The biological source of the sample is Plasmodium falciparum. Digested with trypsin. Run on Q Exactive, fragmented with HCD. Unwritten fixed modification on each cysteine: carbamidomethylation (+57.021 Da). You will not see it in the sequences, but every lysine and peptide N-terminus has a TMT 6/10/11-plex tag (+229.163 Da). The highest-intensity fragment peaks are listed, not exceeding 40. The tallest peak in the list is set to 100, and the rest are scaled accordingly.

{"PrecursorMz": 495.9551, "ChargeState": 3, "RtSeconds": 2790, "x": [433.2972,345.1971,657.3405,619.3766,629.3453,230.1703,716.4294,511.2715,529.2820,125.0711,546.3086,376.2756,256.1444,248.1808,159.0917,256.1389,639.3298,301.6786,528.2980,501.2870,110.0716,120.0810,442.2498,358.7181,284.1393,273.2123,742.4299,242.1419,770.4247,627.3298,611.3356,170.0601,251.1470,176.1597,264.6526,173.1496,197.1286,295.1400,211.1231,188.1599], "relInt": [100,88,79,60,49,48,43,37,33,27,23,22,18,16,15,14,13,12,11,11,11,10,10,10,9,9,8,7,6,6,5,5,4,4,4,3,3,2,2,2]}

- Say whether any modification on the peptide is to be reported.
  No, none to report.

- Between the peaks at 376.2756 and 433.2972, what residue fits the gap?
  The observed gap, 57.0216, agrees with the residue mass of glycine (G), 57.0215.

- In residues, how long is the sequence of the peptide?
  9 amino acid residues.

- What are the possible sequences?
    DPSQIPWGK (confident, 99%)

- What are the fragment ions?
  159.09 = imm W, 230.17 = intact tag, 256.14 = internal-PW-CO, 284.14 = internal-PW, 301.68 = y3-NH3 2+, 345.20 = b1, 358.72 = y4 2+, 376.28 = y1, 433.30 = y2, 442.25 = b2, 501.29 = a3, 511.27 = b3-H2O, 529.28 = b3, 619.38 = y3, 629.35 = a4, 639.33 = b4-H2O, 657.34 = b4, 716.43 = y4, 742.43 = a5, 770.42 = b5